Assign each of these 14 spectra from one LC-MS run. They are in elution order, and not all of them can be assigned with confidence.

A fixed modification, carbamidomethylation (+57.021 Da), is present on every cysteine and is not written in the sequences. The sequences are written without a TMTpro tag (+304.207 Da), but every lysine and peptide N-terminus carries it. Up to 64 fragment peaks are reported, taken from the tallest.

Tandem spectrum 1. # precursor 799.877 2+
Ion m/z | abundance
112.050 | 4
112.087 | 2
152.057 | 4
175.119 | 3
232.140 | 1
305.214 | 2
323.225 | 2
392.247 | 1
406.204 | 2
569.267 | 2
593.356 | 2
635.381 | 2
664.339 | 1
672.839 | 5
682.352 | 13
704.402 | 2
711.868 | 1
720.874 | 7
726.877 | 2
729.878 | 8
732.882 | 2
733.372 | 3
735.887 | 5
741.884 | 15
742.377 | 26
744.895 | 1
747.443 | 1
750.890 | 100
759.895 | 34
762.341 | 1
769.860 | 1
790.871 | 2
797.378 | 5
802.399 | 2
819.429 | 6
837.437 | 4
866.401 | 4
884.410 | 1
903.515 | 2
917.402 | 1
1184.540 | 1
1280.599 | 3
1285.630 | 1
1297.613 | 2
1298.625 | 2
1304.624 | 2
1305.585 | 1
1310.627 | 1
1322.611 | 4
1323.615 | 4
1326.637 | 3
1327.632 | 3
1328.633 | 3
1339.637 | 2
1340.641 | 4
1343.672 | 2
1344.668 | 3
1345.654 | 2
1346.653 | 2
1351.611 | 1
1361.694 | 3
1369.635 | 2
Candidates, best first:
  SSRS[+79.9663]DLYSSGR (likely, 75%)
  SS[+79.9663]RSDLYSSGR (unlikely, 20%)
These differ only in where the modification sits.
Species: Homo sapiens | Neutral mass: 1597.739 Da
Labelled peaks for the leading candidate: [(175.119, "y1 +R"), (232.140, "y2 +G"), (406.204, "y4 +SS"), (569.267, "y5 +Y"), (682.352, "y6 +L"), (797.378, "y7 +D"), (392.247, "b1 +S"), (635.381, "b3 +SR"), (917.402, "b5 +S[+79.9663]D"), (664.339, "y6-18"), (866.401, "y8-98"), (704.402, "b4-98"), (819.429, "b5-98"), (750.890, "parent-98^2+"), (790.871, "parent-18^2+"), (112.087, "imm R-17"), (305.214, "whole tag")]

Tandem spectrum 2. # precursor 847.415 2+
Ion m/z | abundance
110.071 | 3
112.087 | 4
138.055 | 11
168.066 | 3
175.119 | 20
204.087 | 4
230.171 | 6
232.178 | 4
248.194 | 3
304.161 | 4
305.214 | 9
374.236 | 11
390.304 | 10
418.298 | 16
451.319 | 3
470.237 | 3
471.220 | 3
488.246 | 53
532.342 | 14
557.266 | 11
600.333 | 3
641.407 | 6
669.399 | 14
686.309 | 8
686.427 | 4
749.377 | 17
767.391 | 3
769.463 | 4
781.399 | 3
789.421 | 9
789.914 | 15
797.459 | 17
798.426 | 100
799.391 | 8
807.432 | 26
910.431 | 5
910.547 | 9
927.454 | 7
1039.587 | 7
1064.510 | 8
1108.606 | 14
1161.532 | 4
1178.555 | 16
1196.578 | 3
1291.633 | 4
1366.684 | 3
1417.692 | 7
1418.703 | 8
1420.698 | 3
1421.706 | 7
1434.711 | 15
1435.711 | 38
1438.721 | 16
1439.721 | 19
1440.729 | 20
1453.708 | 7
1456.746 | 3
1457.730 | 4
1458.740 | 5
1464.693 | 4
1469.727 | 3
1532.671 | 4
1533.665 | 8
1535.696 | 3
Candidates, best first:
  INHQIES[+79.9663]PSER (confident, 99%)
Monoisotopic mass: 1692.8157 Da | Explained intensity: 53% | Species: Homo sapiens | Neutral mass: 1692.815 Da | Cleavage: one end was not made by the enzyme
Labelled peaks: [(175.119, "y1 +R"), (304.161, "y2 +E"), (488.246, "y4 +PS"), (418.298, "b1 +I"), (532.342, "b2 +N"), (669.399, "b3 +H"), (797.459, "b4 +Q"), (910.547, "b5 +I"), (1039.587, "b6 +E"), (470.237, "y4-18"), (471.220, "y4-17"), (557.266, "y5-98"), (686.309, "y6-98"), (799.391, "y7-98"), (927.454, "y8-98"), (1064.510, "y9-98"), (1178.555, "y10-98"), (1108.606, "b7-98"), (390.304, "a1"), (641.407, "a3"), (769.463, "a4"), (798.426, "parent-98^2+"), (110.071, "imm H"), (112.087, "imm R-17"), (305.214, "whole tag")]

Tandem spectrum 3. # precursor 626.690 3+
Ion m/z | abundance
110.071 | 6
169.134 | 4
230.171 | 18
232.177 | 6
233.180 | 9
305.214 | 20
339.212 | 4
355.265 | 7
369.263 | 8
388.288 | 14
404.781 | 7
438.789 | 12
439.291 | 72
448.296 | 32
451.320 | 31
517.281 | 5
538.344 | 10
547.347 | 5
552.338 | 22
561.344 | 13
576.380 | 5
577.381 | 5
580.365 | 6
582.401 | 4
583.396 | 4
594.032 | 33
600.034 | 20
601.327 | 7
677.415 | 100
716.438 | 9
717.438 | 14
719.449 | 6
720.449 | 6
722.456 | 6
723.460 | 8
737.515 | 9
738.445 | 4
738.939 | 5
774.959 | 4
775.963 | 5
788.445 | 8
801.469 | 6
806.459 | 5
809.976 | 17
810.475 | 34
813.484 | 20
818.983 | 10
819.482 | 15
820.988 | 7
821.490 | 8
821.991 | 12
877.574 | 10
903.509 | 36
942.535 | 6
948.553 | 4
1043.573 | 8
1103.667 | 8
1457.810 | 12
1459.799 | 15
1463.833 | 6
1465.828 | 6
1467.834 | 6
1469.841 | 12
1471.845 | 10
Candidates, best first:
  KAS[+79.9663]PEPEK (confident, 99%)
Monoisotopic mass: 1877.0481 Da | Explained intensity: 47% | Species: Homo sapiens | Neutral mass: 1877.048 Da | Cleavage: one end was not made by the enzyme
Labelled peaks: [(451.320, "y1 +K"), (580.365, "y2 +E"), (677.415, "y3 +P"), (339.212, "y3^2+"), (806.459, "y4 +E"), (903.509, "y5 +P"), (737.515, "b1 +K"), (369.263, "b1^2+"), (404.781, "b2^2+ +A"), (601.327, "b5^2+ +S[+79.9663]PE"), (788.445, "y4-18"), (1043.573, "y7-98"), (877.574, "b3-98"), (439.291, "b3-98^2+"), (1103.667, "b5-98"), (552.338, "b5-98^2+"), (594.032, "parent-98^3+"), (305.214, "whole tag")]

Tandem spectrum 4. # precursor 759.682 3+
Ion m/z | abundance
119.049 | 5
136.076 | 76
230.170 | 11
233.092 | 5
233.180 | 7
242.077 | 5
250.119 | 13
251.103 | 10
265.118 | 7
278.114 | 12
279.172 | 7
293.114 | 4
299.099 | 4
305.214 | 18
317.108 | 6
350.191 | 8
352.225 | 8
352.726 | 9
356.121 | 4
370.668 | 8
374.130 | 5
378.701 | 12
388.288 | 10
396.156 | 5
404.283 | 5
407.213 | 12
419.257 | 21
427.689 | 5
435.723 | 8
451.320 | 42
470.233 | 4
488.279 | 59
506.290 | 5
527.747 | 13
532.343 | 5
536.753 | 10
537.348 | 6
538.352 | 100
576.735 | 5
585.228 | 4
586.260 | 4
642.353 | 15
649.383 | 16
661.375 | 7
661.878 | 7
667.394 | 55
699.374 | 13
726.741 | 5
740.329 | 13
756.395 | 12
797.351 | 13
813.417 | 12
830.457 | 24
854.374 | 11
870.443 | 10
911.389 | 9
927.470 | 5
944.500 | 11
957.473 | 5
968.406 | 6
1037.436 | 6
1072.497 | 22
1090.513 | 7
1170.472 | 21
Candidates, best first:
  NS[+79.9663]PGGGGGSDYNYESK (confident, 99%)
Monoisotopic mass: 2276.0244 Da | Explained intensity: 73% | Species: Homo sapiens | Neutral mass: 2276.024 Da | Cleavage: one end was not made by the enzyme
Labelled peaks: [(451.320, "y1 +K"), (538.352, "y2 +S"), (667.394, "y3 +E"), (830.457, "y4 +Y"), (944.500, "y5 +N"), (419.257, "b1 +N"), (586.260, "b2 +S[+79.9663]"), (740.329, "b4 +PG"), (797.351, "b5 +G"), (854.374, "b6 +G"), (911.389, "b7 +G"), (1170.472, "b10 +GSD"), (649.383, "y3-18"), (927.470, "y5-17"), (488.279, "b2-98"), (642.353, "b4-98"), (699.374, "b5-98"), (756.395, "b6-98"), (813.417, "b7-98"), (870.443, "b8-98"), (957.473, "b9-98"), (1037.436, "b9-18"), (1072.497, "b10-98"), (250.119, "internal YN-28"), (265.118, "internal YE-28"), (278.114, "internal YN"), (293.114, "internal YE"), (317.108, "internal GGSD"), (136.076, "imm Y"), (305.214, "whole tag")]

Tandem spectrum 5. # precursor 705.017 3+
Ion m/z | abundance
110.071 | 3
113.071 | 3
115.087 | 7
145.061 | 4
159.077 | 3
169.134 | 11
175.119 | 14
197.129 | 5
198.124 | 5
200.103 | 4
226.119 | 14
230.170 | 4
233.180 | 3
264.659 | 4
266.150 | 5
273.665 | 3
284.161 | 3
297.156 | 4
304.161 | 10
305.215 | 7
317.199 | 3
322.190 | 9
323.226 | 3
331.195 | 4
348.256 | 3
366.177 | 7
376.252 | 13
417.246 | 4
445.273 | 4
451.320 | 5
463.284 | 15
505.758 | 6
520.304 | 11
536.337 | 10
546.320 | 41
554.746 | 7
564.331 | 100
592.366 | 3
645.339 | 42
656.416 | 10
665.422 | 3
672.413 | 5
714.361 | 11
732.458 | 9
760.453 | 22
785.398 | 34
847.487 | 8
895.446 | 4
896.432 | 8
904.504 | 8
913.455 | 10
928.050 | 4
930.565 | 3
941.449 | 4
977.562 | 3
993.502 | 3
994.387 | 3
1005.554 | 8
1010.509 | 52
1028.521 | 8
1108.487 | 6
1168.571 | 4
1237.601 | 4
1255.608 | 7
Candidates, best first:
  ASTPVSGTPQAS[+79.9663]PMIER (confident, 99%)
Monoisotopic mass: 2112.0247 Da | Explained intensity: 80% | Species: Homo sapiens | Neutral mass: 2112.029 Da | Cleavage: one end was not made by the enzyme
Labelled peaks: [(175.119, "y1 +R"), (304.161, "y2 +E"), (417.246, "y3 +I"), (645.339, "y5 +PM"), (1108.487, "y9"), (554.746, "y9^2+"), (376.252, "b1 +A"), (463.284, "b2 +S"), (564.331, "b3 +T"), (760.453, "b5 +PV"), (847.487, "b6 +S"), (904.504, "b7 +G"), (1005.554, "b8 +T"), (714.361, "y6-98"), (785.398, "y7-98"), (913.455, "y8-98"), (1010.509, "y9-98"), (505.758, "y9-98^2+"), (1168.571, "y11-98"), (1255.608, "y12-98"), (445.273, "b2-18"), (546.320, "b3-18"), (348.256, "a1"), (536.337, "a3"), (732.458, "a5"), (977.562, "a8"), (145.061, "internal SG"), (159.077, "internal GT"), (169.134, "internal PV-28"), (197.129, "internal PV"), (198.124, "internal PQ-28"), (200.103, "internal QA"), (226.119, "internal PQ"), (266.150, "internal PVS-18"), (284.161, "internal PVS"), (297.156, "internal PQA"), (305.215, "whole tag")]

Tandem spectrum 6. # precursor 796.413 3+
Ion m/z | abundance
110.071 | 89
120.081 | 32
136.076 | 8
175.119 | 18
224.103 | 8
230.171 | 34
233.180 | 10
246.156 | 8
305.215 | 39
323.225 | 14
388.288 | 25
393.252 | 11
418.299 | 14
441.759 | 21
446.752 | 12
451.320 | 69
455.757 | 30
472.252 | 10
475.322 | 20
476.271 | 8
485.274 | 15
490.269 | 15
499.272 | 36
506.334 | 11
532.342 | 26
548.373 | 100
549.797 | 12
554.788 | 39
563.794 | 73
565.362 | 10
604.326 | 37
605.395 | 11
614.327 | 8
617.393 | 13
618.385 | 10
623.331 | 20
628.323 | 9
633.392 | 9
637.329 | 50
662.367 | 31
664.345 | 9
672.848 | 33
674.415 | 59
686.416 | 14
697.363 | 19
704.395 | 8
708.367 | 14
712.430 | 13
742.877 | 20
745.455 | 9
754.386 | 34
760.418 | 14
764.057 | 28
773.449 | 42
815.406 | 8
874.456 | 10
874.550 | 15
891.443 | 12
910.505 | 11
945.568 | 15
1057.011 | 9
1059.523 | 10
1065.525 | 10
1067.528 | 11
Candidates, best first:
  GIGPGSHSEFAASIGS[+79.9663]PK (confident, 98%)
Monoisotopic mass: 2386.2179 Da | Explained intensity: 64% | Species: Homo sapiens | Neutral mass: 2386.217 Da | Cleavage: one end was not made by the enzyme
Labelled peaks: [(451.320, "y1 +K"), (548.373, "y2 +P"), (475.322, "b2 +GI"), (532.342, "b3 +G"), (686.416, "b5 +PG"), (773.449, "b6 +S"), (910.505, "b7 +H"), (455.757, "b7^2+"), (499.272, "b8^2+ +S"), (563.794, "b9^2+ +E"), (637.329, "b10^2+ +F"), (672.848, "b11^2+ +A"), (708.367, "b12^2+ +A"), (617.393, "y3-98"), (697.363, "y3-18"), (674.415, "y4-98"), (754.386, "y4-18"), (945.568, "y7-98"), (446.752, "b7-18^2+"), (490.269, "b8-18^2+"), (554.788, "b9-18^2+"), (628.323, "b10-18^2+"), (742.877, "b13-18^2+"), (745.455, "a6"), (110.071, "imm H"), (120.081, "imm F"), (305.215, "whole tag")]

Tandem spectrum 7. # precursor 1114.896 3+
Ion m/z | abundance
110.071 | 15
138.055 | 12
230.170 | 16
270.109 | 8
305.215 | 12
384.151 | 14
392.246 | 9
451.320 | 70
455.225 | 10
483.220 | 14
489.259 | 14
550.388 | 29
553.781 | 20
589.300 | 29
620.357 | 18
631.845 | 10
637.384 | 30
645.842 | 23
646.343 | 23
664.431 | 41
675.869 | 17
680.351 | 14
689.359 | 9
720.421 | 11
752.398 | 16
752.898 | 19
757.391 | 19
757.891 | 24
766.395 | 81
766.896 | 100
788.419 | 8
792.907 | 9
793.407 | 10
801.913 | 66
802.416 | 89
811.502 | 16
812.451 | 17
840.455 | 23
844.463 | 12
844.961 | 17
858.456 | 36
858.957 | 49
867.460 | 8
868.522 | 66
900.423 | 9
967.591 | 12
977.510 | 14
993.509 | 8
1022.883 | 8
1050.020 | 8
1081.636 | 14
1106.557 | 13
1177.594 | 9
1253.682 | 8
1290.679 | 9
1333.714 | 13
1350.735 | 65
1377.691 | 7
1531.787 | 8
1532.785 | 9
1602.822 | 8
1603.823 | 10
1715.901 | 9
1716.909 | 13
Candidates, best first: not identified
Neutral mass: 3341.666 Da

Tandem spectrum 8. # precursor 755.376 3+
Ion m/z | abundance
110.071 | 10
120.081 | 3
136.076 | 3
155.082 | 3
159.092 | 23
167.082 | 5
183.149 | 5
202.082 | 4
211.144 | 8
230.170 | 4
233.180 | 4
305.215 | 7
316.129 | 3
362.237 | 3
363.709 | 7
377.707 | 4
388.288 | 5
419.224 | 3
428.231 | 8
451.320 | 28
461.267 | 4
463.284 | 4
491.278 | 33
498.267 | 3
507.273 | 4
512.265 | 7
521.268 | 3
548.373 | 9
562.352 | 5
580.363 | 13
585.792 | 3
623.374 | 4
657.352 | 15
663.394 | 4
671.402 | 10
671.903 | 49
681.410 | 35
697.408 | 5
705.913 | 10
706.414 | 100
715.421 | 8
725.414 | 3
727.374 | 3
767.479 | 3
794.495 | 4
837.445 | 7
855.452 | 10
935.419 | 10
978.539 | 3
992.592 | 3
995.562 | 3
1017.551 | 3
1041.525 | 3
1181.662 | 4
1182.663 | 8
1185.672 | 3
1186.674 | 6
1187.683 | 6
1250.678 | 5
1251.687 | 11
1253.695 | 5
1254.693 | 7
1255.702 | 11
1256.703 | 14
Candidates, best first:
  GEPS[+79.9663]PTWESNITEK as its M+1 isotope (confident, 98%)
Monoisotopic mass: 2262.1066 Da | Explained intensity: 34% | Species: Homo sapiens | Neutral mass: 2263.106 Da (M+1 peak)
Labelled peaks: [(451.320, "y1 +K"), (580.363, "y2 +E"), (681.410, "y3 +T"), (794.495, "y4 +I"), (995.562, "y6 +SN"), (362.237, "b1 +G"), (491.278, "b2 +E"), (562.352, "y2-18"), (663.394, "y3-18"), (978.539, "y6-17"), (657.352, "b4-98"), (855.452, "b6-98"), (935.419, "b6-18"), (1041.525, "b7-98"), (463.284, "a2"), (159.092, "imm W"), (305.215, "whole tag")]

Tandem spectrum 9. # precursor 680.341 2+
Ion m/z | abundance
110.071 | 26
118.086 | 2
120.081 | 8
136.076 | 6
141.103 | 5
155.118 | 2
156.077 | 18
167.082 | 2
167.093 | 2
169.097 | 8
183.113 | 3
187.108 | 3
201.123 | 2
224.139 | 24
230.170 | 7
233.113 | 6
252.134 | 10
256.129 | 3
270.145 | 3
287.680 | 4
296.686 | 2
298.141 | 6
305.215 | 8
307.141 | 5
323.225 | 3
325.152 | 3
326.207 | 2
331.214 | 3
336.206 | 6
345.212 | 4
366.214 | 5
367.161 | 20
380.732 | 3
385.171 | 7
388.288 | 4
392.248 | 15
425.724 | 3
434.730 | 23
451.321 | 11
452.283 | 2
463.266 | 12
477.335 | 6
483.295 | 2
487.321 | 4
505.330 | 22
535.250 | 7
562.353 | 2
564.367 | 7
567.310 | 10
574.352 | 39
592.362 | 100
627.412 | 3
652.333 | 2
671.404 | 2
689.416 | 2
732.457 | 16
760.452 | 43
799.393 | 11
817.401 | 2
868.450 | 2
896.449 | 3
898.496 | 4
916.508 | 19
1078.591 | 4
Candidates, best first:
  SLSPASS[+79.9663]LDV (likely, 80%)
  SLSPAS[+79.9663]SLDV (unlikely, 20%)
These differ only in where the modification sits.
Species: Homo sapiens | Neutral mass: 1358.667 Da
Labelled peaks for the leading candidate: [(118.086, "y1 +V"), (233.113, "y2 +D"), (392.248, "b1 +S"), (505.330, "b2 +L"), (592.362, "b3 +S"), (689.416, "b4 +P"), (760.452, "b5 +A"), (487.321, "b2-18"), (574.352, "b3-18"), (671.404, "b4-18"), (916.508, "b7-98"), (477.335, "a2"), (564.367, "a3"), (732.457, "a5"), (141.103, "internal PA-28"), (169.097, "internal PA"), (183.113, "internal LS-18"), (201.123, "internal LS"), (256.129, "internal SPA"), (305.215, "whole tag")]

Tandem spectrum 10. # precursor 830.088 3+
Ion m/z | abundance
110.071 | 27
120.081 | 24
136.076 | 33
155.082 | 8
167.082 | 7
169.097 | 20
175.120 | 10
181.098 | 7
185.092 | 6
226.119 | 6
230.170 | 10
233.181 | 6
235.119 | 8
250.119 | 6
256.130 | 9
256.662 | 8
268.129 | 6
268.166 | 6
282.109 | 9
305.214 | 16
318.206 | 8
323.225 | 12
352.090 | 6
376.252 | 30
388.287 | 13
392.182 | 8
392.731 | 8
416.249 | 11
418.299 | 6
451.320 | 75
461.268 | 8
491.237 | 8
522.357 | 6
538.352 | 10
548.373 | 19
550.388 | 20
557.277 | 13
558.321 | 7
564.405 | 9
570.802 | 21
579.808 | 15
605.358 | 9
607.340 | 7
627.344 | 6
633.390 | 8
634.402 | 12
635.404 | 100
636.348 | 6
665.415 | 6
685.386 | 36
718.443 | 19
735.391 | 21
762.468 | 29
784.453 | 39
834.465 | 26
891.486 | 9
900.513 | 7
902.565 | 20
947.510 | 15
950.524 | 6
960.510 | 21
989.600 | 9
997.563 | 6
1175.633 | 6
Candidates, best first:
  APPDVYLDEAPSS[+79.9663]PDVK (probable, 90%)
  APPDVYLDEAPS[+79.9663]SPDVK (unlikely, 5%)
These differ only in where the modification sits.
Monoisotopic mass: 2487.2431 Da | Explained intensity: 36% | Species: Homo sapiens | Neutral mass: 2487.242 Da | Cleavage: one end was not made by the enzyme
Labelled peaks for the leading candidate: [(451.320, "y1 +K"), (550.388, "y2 +V"), (665.415, "y3 +D"), (762.468, "y4 +P"), (557.277, "y7^2+ +PSS[+79.9663]"), (376.252, "b1 +A"), (685.386, "b4 +PPD"), (784.453, "b5 +V"), (947.510, "b6 +Y"), (1175.633, "b8 +LD"), (416.249, "y5-98^2+"), (256.130, "internal APS"), (352.090, "internal PSS[+79.9663]"), (392.182, "internal YLD"), (136.076, "imm Y"), (305.214, "whole tag")]

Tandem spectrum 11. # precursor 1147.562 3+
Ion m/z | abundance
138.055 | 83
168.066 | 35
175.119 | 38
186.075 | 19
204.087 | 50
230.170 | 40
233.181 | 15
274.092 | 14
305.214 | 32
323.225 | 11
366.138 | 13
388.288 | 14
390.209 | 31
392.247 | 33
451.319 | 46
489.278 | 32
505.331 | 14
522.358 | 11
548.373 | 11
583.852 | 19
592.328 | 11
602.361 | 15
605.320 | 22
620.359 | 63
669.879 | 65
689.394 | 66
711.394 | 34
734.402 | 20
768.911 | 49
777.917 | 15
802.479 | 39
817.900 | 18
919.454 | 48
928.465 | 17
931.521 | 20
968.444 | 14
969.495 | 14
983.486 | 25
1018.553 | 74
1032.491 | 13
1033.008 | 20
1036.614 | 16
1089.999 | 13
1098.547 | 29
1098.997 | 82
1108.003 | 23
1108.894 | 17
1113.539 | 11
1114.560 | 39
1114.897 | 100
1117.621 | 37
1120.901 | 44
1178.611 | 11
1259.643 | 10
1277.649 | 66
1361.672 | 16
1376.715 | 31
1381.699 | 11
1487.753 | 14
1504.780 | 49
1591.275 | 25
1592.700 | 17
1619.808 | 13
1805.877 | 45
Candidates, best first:
  SLDNKGDT[+79.9663]DGEDQVCVSEISIVTNR as its M+1 isotope (confident, 99%)
Monoisotopic mass: 3438.6471 Da | Explained intensity: 60% | Species: Homo sapiens | Neutral mass: 3439.664 Da (M+1 peak)
Labelled peaks: [(175.119, "y1 +R"), (390.209, "y3 +TN"), (489.278, "y4 +V"), (602.361, "y5 +I"), (689.394, "y6 +S"), (802.479, "y7 +I"), (931.521, "y8 +E"), (1018.553, "y9 +S"), (1117.621, "y10 +V"), (1277.649, "y11 +C"), (1376.715, "y12 +V"), (1504.780, "y13 +Q"), (1619.808, "y14 +D"), (1805.877, "y16 +GE"), (392.247, "b1 +S"), (505.331, "b2 +L"), (620.359, "b3 +D"), (734.402, "b4 +N"), (583.852, "b5^2+ +K"), (669.879, "b7^2+ +GD"), (817.900, "b9^2+ +T[+79.9663]D"), (968.444, "b12^2+ +GED"), (1259.643, "y11-18"), (1487.753, "y13-17"), (1361.672, "y22-98^2+"), (711.394, "b8-98^2+"), (768.911, "b9-98^2+"), (919.454, "b12-98^2+"), (983.486, "b13-98^2+"), (1114.560, "parent-98^3+"), (305.214, "whole tag"), (1114.897, "parent-98^3+ isotope")]

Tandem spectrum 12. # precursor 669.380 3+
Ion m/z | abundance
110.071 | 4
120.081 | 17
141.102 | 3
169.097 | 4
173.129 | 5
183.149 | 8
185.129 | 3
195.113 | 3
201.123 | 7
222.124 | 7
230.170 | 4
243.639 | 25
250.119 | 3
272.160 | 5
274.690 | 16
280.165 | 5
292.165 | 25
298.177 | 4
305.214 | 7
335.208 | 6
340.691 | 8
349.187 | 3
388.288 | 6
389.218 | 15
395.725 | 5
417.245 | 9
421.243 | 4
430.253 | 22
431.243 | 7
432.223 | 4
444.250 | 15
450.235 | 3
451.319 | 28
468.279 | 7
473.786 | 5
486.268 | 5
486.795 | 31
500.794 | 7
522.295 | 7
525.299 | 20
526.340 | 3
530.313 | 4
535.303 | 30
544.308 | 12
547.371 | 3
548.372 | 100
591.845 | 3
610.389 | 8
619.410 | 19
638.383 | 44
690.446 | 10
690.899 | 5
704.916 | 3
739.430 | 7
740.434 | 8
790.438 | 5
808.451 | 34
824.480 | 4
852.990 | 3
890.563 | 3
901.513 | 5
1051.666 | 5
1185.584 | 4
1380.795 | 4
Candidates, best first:
  YGITS[+79.9663]PISLAAPK (confident, 99%)
Monoisotopic mass: 2005.1146 Da | Explained intensity: 49% | Species: Homo sapiens | Neutral mass: 2005.118 Da | Cleavage: one end was not made by the enzyme
Labelled peaks: [(451.319, "y1 +K"), (548.372, "y2 +P"), (274.690, "y2^2+"), (619.410, "y3 +A"), (690.446, "y4 +A"), (890.563, "y6 +SL"), (468.279, "b1 +Y"), (525.299, "b2 +G"), (638.383, "b3 +I"), (739.430, "b4 +T"), (808.451, "b5-98"), (1185.584, "b8-18"), (610.389, "a3"), (141.102, "internal AP-28"), (169.097, "internal AP"), (173.129, "internal IS-28"), (185.129, "internal LA"), (201.123, "internal IS"), (272.160, "internal GIT"), (280.165, "internal PIS-18"), (298.177, "internal PIS"), (305.214, "whole tag")]

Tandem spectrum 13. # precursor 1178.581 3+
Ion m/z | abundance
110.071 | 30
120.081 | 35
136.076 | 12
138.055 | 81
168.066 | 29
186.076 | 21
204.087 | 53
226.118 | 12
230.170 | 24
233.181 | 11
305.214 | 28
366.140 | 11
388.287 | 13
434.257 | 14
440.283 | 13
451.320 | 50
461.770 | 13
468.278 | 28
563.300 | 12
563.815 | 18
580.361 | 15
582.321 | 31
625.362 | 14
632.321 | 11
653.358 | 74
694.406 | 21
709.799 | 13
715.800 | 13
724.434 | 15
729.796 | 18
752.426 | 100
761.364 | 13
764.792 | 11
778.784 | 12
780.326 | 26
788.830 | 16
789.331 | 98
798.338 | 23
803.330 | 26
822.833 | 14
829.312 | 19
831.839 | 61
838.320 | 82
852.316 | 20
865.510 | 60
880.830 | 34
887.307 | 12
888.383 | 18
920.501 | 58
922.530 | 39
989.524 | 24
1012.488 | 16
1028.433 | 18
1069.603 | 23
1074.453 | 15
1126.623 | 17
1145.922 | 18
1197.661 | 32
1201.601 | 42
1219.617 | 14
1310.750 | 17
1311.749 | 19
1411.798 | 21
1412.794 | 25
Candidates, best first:
  YNAVLGFGALTPTSPQSSHPDS[+79.9663]PENEK as its M+2 isotope (probable, 95%)
Monoisotopic mass: 3530.7216 Da | Explained intensity: 48% | Species: Homo sapiens | Neutral mass: 3532.721 Da (M+2 peak)
Labelled peaks: [(451.320, "y1 +K"), (580.361, "y2 +E"), (694.406, "y3 +N"), (920.501, "y5 +PE"), (468.278, "b1 +Y"), (582.321, "b2 +N"), (653.358, "b3 +A"), (752.426, "b4 +V"), (865.510, "b5 +L"), (922.530, "b6 +G"), (1069.603, "b7 +F"), (1126.623, "b8 +G"), (1197.661, "b9 +A"), (1310.750, "b10 +L"), (1411.798, "b11 +T"), (989.524, "y6-98"), (1201.601, "y8-98"), (440.283, "a1"), (625.362, "a3"), (724.434, "a4"), (226.118, "internal PQ"), (110.071, "imm H"), (120.081, "imm F"), (136.076, "imm Y"), (305.214, "whole tag"), (1311.749, "b10 isotope"), (1412.794, "b11 isotope")]

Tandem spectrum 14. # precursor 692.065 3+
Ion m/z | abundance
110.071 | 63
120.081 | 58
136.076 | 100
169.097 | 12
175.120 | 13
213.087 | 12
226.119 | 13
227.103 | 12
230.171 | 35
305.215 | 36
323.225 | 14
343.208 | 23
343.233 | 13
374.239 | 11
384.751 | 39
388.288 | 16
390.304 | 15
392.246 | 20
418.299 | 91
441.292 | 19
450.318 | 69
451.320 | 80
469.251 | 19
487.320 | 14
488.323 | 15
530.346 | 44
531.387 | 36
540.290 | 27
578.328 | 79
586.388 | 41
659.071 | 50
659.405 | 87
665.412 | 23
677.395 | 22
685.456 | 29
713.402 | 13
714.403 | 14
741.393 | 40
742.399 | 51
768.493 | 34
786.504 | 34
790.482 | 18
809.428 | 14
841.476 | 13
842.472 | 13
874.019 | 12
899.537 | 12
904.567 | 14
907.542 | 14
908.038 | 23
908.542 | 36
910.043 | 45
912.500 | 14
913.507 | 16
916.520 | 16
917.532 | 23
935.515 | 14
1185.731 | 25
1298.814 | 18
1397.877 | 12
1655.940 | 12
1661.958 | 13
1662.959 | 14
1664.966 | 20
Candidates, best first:
  SWVIGS[+79.9663]PEILRK as its M+1 isotope (confident, 99%)
Monoisotopic mass: 2072.1681 Da | Explained intensity: 28% | Species: Homo sapiens | Neutral mass: 2073.173 Da (M+1 peak)
Labelled peaks: [(451.320, "y1 +K"), (530.346, "y6^2+"), (841.476, "y11^2+"), (392.246, "b1 +S"), (578.328, "b2 +W"), (677.395, "b3 +V"), (790.482, "b4 +I"), (1185.731, "y8-98"), (1298.814, "y9-98"), (1397.877, "y10-98"), (916.520, "b6-98"), (659.071, "parent-98^3+"), (305.215, "whole tag"), (659.405, "parent-98^3+ isotope")]

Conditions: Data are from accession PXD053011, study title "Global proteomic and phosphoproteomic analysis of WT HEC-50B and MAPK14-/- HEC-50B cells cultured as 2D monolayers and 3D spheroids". Taxonomy: Homo sapiens. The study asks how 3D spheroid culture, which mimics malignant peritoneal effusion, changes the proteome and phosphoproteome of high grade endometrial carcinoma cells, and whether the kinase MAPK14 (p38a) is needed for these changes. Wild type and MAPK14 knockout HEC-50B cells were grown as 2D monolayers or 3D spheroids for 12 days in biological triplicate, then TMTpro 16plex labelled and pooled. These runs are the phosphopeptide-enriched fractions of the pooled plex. CSK lysis, reduction/alkylation, LysC/trypsin digestion, TMTpro 16plex labelling, pooling, high pH reversed-phase fractionation, Fe-NTA phosphopeptide enrichment; nanoLC on Aurora C18, 100 min gradient, Orbitrap Exploris 480 turboTMTpro, HCD. For digestion, trypsin was used. Run on Orbitrap Exploris 480, fragmented with HCD.